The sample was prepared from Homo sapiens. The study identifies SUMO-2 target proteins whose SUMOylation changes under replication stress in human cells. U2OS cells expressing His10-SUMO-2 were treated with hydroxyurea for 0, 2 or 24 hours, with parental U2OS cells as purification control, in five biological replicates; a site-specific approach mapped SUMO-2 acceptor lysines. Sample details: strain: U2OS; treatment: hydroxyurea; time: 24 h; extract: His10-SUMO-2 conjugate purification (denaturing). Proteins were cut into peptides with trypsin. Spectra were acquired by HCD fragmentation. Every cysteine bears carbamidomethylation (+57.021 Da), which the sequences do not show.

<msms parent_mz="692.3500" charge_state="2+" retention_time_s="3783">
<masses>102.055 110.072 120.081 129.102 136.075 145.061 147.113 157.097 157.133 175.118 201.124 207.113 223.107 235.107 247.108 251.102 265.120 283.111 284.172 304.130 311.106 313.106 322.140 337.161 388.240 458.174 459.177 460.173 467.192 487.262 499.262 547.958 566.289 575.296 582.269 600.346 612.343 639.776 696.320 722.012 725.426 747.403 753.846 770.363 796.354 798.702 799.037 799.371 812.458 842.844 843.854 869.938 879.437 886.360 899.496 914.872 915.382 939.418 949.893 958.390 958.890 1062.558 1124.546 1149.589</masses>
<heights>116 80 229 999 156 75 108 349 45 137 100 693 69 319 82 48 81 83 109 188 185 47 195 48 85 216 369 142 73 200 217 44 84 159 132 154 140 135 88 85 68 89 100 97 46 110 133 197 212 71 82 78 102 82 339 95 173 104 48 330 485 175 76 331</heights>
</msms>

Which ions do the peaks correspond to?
[(110.072, "Imm-H"), (120.081, "Imm-F"), (129.102, "y1-H2O+"), (136.075, "Imm-Y"), (147.113, "y1+"), (207.113, "a2+"), (235.107, "b2+"), (284.172, "y2+"), (304.130, "b3-H2O+"), (322.140, "b3+"), (467.192, "b4-H2O+"), (499.262, "y4+"), (566.289, "y10-H2O++"), (575.296, "y10++"), (612.343, "y5+"), (725.426, "y6+"), (812.458, "y7+"), (899.496, "y8+"), (1062.558, "y9+"), (1149.589, "y10+")]

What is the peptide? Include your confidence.
  SFSYSSLLSQHK: 99%

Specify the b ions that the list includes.
b2 and b3.

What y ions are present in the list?
y1, y2, y4, y5, y6, y7, y8, y9 and y10.

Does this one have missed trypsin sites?
The peptide contains none.

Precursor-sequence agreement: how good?
The m/z calculates to 692.3488, so the error is +1.7 ppm.